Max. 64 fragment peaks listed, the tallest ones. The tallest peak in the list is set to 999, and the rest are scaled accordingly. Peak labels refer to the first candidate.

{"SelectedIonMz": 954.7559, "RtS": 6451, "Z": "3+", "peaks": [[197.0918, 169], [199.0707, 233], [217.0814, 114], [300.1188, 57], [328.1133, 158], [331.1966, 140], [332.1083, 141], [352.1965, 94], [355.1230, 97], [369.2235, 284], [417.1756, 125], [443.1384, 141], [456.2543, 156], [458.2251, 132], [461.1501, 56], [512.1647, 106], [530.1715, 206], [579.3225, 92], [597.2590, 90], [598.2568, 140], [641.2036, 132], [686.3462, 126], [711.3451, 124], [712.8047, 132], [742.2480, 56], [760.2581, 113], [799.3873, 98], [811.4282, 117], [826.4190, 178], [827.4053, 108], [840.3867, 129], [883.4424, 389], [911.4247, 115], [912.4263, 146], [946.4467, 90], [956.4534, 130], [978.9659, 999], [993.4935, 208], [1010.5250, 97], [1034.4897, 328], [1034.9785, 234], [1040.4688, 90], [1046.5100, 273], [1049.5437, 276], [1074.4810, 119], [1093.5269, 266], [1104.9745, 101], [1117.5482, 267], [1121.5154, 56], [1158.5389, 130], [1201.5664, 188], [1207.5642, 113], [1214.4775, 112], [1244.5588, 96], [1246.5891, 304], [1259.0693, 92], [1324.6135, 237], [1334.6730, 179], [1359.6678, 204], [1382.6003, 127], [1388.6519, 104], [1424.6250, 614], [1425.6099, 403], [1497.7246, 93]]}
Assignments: 199.0707 -> b2-H2O, 217.0814 -> b2, 328.1133 -> b3-H2O, 332.1083 -> int(SED), 352.1965 -> y3-NH3, 369.2235 -> y3, 443.1384 -> b4-H2O, 456.2543 -> y4, 461.1501 -> b4, 530.1715 -> b5-H2O, 598.2568 -> int(PFDTH), 711.3451 -> int(PFDTHL), 760.2581 -> b7-H2O, 799.3873 -> y14 2+, 826.4190 -> y7, 883.4424 -> y8, 978.9659 -> y17 2+, 1034.4897 -> y18-NH3 2+, 1046.5100 -> y9, 1093.5269 -> y19 2+, 1117.5482 -> y10, 1201.5664 -> y21 2+, 1246.5891 -> y11, 1259.0693 -> y22 2+, 1359.6678 -> y12
Best match: ESEDSETQPFDTHLEAYGPC[+57.0215]LSPPR [99%]
Mods: carbamidomethylation on C20
Chemical formula: C122H180N32O46S
Error: +0.3 ppm
Matched intensity: 49%
Backbone bonds with an ion: 14 of 24
Protein match: Mediator of DNA damage checkpoint protein 1 (MDC1, Q14676)
Residues: 759-783
Species: Homo sapiens
Precursor neutral mass: 2861.246 Da
Residues whose order the peaks leave open: E1-S2, S5-E6, T7-Q8, P9-D11, T12-H13, P19-L21, P23-R25

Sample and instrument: Source species: Homo sapiens. Experimental condition: strain: K562; treatment: none (nuclear proteome); extract: nuclear extract, FASP digest; method: label-free, SAX fractionation; fraction: SAX pH 3. Digested with trypsin. Fragmentation: HCD.